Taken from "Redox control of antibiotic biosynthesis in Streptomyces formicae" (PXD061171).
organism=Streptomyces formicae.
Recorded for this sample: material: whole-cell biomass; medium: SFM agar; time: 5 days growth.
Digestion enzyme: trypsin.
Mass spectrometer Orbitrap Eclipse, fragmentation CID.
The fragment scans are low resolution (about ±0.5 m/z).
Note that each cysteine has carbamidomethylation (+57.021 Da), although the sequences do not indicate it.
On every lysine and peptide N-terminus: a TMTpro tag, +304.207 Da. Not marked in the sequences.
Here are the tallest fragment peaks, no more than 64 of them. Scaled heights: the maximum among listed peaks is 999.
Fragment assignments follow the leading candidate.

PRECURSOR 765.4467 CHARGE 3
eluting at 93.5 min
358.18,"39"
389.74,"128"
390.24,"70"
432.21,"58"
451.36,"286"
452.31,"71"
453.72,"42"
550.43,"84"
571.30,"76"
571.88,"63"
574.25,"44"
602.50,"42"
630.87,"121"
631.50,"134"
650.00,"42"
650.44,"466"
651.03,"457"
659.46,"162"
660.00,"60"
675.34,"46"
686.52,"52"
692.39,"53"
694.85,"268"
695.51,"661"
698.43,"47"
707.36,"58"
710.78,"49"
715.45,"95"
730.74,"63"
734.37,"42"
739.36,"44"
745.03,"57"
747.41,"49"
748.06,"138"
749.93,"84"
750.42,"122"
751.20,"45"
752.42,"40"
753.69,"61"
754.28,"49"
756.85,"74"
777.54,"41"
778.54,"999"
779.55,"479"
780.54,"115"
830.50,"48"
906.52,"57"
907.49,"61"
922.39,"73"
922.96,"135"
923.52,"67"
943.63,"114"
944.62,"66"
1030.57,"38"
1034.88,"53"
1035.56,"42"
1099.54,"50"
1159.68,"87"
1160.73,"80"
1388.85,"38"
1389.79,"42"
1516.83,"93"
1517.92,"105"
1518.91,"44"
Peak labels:
* 451.36 = y1
* 550.43 = y2
* 778.54 = y4
* 389.74 = y4²⁺
* 906.52 = y5
* 602.50 = b3
* 715.45 = b4
* 830.50 = b5
* 943.63 = b6
* 1030.57 = b7
* 1159.68 = b8
* 630.87 = b9²⁺
* 659.46 = b10²⁺
* 1388.85 = b11
* 694.85 = b11²⁺
* 1516.83 = b12
* 922.96 = b15²⁺
* 650.44 = b10-H2O²⁺
* 749.93 = b12-H2O²⁺
* 452.31 = y1 iso1
* 779.55 = y4 iso1
* 944.62 = b6 iso1
* 1160.73 = b8 iso1
* 1517.92 = b12 iso1
Candidates:
* LAIIDLSETGAQPMVK	0.99
Mods: only the fixed ones
Molecular formula: C90[13C]14H178N20[15N]4O30S
Explained intensity: 55%
Bonds covered: 12 of 15
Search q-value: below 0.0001
Species: Streptomyces formicae
Observed mass: 2293.318 Da
Residues whose order the peaks leave open: L1-I3, P13-M14